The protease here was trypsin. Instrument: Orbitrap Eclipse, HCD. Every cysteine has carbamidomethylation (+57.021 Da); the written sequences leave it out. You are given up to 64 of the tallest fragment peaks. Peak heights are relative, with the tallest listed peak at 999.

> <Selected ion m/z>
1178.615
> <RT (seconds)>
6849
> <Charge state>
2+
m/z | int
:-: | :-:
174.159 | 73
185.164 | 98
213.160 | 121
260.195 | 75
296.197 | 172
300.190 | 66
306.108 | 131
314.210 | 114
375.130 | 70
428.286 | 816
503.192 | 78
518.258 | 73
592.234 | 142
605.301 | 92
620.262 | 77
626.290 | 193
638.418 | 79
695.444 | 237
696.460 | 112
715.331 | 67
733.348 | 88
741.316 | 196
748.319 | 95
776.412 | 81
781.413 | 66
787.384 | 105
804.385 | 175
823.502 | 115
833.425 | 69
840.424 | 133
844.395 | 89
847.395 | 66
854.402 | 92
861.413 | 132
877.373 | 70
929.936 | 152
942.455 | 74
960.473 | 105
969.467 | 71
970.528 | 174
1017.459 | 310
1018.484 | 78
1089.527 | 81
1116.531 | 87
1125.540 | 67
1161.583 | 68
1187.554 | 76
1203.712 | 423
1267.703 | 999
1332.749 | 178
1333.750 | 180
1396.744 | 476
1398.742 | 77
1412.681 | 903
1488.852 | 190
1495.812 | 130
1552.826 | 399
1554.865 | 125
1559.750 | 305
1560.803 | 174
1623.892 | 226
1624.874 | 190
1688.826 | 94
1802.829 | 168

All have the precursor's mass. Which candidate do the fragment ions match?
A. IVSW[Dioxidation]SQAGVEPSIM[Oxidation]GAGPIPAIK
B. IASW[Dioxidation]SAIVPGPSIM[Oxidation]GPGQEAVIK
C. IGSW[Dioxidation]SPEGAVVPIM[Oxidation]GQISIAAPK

Option A. Matched b and y ions stand at 20 for A, 1 for B and 0 for C.

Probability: 90%
Marked peaks:
a2	185.164
b2	213.160
y2	260.195
b3	300.190
internal SW[Dioxidation]	306.108
y3-NH3	314.210
y4	428.286
b4	518.258
b5	605.301
y6	638.418
y7	695.444
b6-H2O	715.331
b6	733.348
b7	804.385
y9	823.502
b8	861.413
b9-H2O	942.455
b9	960.473
y10	970.528
b10	1089.527
y13-CH4SO	1203.712
y13	1267.703
y14-CH4SO	1332.749
y14-CH4SO M+1	1333.750
y14	1396.744
y15	1495.812
y16	1552.826
y17	1623.892